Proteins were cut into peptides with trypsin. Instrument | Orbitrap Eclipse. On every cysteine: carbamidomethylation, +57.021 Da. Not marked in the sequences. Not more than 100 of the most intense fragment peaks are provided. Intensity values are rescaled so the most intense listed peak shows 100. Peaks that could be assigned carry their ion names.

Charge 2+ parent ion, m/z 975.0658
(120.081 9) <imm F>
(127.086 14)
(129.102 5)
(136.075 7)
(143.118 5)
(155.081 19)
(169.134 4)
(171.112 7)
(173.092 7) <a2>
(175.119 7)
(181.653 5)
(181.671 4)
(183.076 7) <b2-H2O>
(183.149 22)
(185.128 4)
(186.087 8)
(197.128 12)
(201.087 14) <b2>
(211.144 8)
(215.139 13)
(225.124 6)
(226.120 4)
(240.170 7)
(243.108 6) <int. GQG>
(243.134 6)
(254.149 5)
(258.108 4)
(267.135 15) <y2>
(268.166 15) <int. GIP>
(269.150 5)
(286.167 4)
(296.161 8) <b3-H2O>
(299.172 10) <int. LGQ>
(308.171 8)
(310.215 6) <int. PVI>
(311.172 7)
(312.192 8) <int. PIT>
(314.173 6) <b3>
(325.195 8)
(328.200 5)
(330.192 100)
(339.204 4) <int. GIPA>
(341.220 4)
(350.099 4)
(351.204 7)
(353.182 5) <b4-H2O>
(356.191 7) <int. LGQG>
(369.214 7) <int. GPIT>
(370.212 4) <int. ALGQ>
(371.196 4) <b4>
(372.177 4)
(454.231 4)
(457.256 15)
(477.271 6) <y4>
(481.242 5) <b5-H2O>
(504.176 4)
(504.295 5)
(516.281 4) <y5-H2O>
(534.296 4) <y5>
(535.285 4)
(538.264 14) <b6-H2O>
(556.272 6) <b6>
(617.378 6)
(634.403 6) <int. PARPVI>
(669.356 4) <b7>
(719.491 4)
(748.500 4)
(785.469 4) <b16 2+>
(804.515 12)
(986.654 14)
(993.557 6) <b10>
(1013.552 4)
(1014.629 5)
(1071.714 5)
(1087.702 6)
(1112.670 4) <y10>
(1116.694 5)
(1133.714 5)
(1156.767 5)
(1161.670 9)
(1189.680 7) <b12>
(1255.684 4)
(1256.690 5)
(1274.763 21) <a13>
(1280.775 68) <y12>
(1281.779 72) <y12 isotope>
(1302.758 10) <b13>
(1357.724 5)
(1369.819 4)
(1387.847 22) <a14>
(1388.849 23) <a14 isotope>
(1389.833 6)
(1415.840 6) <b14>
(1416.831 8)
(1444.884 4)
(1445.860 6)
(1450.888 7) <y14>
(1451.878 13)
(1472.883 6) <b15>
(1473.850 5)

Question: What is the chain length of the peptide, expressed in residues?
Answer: Peptide length = 19 residues.

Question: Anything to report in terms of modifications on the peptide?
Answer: No.

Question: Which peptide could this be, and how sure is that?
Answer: EALGQGIPARPVIIGPITF
Posterior probability: 99%

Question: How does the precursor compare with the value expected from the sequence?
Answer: Error +1.3 ppm vs. calculated m/z 975.0646.

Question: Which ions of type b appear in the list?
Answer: b2, b3, b4, b6, b7, b10, b12, b13, b14, b15 and b16.

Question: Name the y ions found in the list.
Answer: y2, y4, y5, y10, y12 and y14.